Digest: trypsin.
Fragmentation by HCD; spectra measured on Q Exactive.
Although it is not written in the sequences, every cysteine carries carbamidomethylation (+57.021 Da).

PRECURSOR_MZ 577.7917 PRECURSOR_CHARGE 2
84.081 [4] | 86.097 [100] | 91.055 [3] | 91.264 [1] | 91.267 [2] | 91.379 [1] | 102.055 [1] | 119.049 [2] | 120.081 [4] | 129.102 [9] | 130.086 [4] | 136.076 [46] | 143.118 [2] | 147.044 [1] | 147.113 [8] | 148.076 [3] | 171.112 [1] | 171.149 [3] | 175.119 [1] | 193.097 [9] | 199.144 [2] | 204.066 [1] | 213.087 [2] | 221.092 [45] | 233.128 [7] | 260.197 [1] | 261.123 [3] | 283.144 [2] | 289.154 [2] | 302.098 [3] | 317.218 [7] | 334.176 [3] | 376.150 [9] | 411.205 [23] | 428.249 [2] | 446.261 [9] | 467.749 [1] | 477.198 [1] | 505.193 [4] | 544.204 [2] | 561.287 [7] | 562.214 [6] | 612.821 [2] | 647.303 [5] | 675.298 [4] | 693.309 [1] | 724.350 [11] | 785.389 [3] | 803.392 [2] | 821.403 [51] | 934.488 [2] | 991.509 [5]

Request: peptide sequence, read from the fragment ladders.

Charge 2+ and m/z 577.7917 put the neutral mass of the precursor at 1153.569 Da.

y series | from C-terminus | start H2O + H+ (19.018):
y1 147.113: +128.095 = K
y2 260.197: +113.084 = L/I
y3 317.218: +57.021 = G
y4 446.261: +129.043 = E
y5 561.287: +115.026 = D
y6 724.350: +163.063 = Y
y7 821.403: +97.053 = P
y8 934.488: +113.085 = L/I
y9 991.509: +57.021 = G
Subtracting the last y ion from MH+: 163.07 = Y

b ladder as read from the N-terminus, with a proton (1.007) as the base:
b2 221.092: +220.085 = maybe G + Y; order not shown
b3 334.176: +113.084 = L/I

Matched to YGLPYDEGIK, 1153.566 Da calc. The masses do not tell L from I, so that choice is not read from the ladders.

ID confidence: 99%
Assigned peaks: 84.081 immonium K-NH3, 86.097 immonium L/I, 102.055 immonium E, 129.102 y1-H2O+, 130.086 y1-NH3+, 136.076 immonium Y, 143.118 int. GL-CO, 147.113 y1+, 171.112 int. GL, 193.097 a2+, 221.092 b2+, 233.128 int. PY-CO, 260.197 y2+, 261.123 int. PY, 302.098 int. DEG, 317.218 y3+, 334.176 b3+, 376.150 int. PYD, 411.205 y7++, 428.249 y4-H2O+, 446.261 y4+, 467.749 y8++, 505.193 int. PYDE, 561.287 y5+, 562.214 int. PYDEG, 675.298 int. PYDEGI, 724.350 y6+, 803.392 y7-H2O+, 821.403 y7+, 934.488 y8+, 991.509 y9+